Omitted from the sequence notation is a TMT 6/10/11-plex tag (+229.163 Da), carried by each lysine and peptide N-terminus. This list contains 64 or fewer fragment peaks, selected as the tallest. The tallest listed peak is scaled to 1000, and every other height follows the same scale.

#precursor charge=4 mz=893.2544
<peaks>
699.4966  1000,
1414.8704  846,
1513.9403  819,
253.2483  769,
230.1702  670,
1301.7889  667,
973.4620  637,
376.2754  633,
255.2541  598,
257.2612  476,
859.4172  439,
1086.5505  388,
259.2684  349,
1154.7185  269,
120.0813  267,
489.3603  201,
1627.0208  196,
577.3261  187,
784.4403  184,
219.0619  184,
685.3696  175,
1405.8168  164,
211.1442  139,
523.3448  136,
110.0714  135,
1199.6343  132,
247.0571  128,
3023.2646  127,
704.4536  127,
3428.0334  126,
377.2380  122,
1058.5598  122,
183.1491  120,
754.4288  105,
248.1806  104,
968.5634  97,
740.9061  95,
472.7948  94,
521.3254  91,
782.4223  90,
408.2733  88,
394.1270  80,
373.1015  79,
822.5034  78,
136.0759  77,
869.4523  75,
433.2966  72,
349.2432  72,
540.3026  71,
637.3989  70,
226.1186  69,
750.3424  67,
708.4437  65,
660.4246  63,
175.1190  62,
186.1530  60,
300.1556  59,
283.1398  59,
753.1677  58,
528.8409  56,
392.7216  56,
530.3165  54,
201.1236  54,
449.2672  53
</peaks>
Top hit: LKDEPLFLVLAQNVQEYLESSGDFK
How sure: 99%
Modifications: only the fixed ones
Formula: C156[13C]12H264N33[15N]3O48
Calculated monoisotopic mass: 3568.9637 Da
Intensity explained: 37%
Backbone bonds with an ion: 12 of 24
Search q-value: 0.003
Taxon: Pisum sativum
Residues whose order the peaks leave open: L1-D3, A11-E19, S21-D23
Assigned peaks:
120.08 imm. F
136.08 imm. Y
230.17 intact tag
376.28 y1
408.27 b3^2
472.79 b4^2
521.33 b5^2
523.34 y2
782.42 y5
869.45 y6
1154.72 b6
1199.63 y19-H2O^2
1301.79 b7
1414.87 b8
1513.94 b9
1627.02 b10

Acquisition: The material is from Lathyrus oleraceus subsp. oleraceus. Conditions of this sample: material: seed protein isolate. The digest was prepared with trypsin. Acquired on Q Exactive.